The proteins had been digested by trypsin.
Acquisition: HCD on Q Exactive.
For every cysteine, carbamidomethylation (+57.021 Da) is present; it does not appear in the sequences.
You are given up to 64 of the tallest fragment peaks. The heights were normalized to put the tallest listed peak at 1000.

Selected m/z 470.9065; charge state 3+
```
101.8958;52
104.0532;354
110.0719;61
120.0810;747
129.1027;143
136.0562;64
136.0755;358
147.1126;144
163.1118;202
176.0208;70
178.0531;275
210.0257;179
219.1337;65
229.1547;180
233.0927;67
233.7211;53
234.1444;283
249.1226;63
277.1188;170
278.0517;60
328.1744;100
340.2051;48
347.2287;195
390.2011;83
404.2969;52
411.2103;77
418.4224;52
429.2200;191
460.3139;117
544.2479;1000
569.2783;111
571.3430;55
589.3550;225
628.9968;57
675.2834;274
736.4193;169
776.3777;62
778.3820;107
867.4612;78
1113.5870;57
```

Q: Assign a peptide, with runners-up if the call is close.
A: RGNTDMFELLSK
Posterior probability: 99%

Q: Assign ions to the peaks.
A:
* 104.0532 = immonium M
* 120.0810 = immonium F
* 129.1027 = y1-H2O
* 147.1126 = y1
* 234.1444 = y2
* 249.1226 = internal-FE-CO
* 277.1188 = internal-FE
* 328.1744 = b3
* 347.2287 = y3
* 390.2011 = internal-FEL
* 411.2103 = b4-H2O
* 429.2200 = b4
* 460.3139 = y4
* 544.2479 = b5
* 571.3430 = y5-H2O
* 589.3550 = y5
* 675.2834 = b6
* 736.4193 = y6
* 867.4612 = y7